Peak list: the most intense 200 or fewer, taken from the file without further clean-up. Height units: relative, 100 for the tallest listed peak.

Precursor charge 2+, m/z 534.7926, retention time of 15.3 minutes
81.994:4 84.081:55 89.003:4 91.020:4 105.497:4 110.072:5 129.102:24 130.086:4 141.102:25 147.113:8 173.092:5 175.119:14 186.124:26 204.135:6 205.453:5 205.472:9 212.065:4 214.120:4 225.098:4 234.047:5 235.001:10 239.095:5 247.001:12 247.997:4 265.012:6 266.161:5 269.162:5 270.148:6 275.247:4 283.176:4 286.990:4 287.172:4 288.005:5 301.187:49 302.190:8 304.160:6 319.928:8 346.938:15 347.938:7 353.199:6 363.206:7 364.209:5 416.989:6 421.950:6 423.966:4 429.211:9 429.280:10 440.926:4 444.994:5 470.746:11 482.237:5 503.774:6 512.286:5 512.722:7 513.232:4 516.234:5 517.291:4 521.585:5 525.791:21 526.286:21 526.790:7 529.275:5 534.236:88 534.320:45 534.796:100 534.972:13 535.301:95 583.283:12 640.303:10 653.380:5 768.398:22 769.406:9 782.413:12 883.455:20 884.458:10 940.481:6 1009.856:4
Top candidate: K[Carbamidomethyl]TESHKPGK, tentative; alternatively [Carbamidomethyl]-KTESHKPGK, speculative
Too few site-determining ions to place the modification firmly.
Identified fragments (best match):
y1 147.11
y2 204.14
y3 301.19
y4 429.28
y6 653.38
y7 782.41
y8 883.46
b2 287.17
b5 640.30
b6 768.40
y1-18 129.10
y1-17 130.09
y2-18 186.12
y3-18 283.18
b2-18 269.16
b2-17 270.15
prec-18^2+ 525.79
prec-17^2+ 526.29
prec^2+ 534.80
ESHK internal 482.24
imm. K-17 84.08
imm. H 110.07
y3 isotope 302.19
prec-17^2+ isotope 526.79
prec^2+ isotope 535.30
b6 isotope 769.41
y8 isotope 884.46

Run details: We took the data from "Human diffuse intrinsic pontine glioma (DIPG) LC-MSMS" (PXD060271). Sample organism: Homo sapiens. The protease used was trypsin. Mass spectrometer: Q Exactive HF. Fragmentation method: HCD.